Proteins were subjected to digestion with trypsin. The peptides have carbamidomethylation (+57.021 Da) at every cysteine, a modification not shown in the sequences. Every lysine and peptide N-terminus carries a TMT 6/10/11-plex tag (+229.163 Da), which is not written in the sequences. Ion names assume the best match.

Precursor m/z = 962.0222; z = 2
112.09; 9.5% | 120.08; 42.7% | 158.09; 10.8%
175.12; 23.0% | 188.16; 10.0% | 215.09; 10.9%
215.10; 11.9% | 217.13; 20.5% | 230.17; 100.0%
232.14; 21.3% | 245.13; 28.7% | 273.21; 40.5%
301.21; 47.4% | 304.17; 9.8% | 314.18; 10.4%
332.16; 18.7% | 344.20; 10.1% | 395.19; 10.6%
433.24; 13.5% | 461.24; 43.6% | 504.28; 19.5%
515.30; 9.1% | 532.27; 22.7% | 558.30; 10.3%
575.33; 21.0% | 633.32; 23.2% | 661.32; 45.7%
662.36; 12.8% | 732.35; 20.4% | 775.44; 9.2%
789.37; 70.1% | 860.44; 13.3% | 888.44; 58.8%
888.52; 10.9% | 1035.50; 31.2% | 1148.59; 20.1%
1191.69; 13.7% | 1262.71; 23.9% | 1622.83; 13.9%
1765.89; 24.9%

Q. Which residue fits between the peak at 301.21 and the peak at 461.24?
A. Difference 160.03, in line with cysteine (C) with carbamidomethylation (residue mass 160.03).

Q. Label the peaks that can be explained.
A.
* 112.09 = immonium R-NH3
* 120.08 = immonium F
* 158.09 = y(1)-NH3
* 175.12 = y(1)
* 217.13 = internal-PF-CO
* 230.17 = intact tag
* 232.14 = y(2)
* 245.13 = internal-PF
* 273.21 = a(1)
* 301.21 = b(1)
* 304.17 = internal-GVF
* 314.18 = y(3)-NH3
* 332.16 = internal-SPF
* 344.20 = internal-PFV
* 433.24 = a(2)
* 461.24 = b(2)
* 504.28 = a(3)
* 532.27 = b(3)
* 558.30 = y(5)-NH3
* 575.33 = y(5)
* 633.32 = a(4)
* 661.32 = b(4)
* 662.36 = y(6)
* 732.35 = b(5)
* 775.44 = y(7)
* 789.37 = b(6)
* 860.44 = a(7)
* 888.44 = b(7)
* 888.52 = y(8)
* 1035.50 = b(8)
* 1148.59 = b(9)
* 1191.69 = y(11)
* 1262.71 = y(12)
* 1622.83 = y(15)

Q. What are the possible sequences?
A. ACAEAGVFLISPFVGR
Confidence: confident

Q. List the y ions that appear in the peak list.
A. y1, y2, y5, y6, y7, y8, y11, y12 and y15.

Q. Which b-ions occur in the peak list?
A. b1, b2, b3, b4, b5, b6, b7, b8 and b9.

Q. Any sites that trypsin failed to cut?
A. Missed sites: 0.

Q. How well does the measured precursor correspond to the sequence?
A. theoretical_mz=962.0216; error=+0.6 ppm.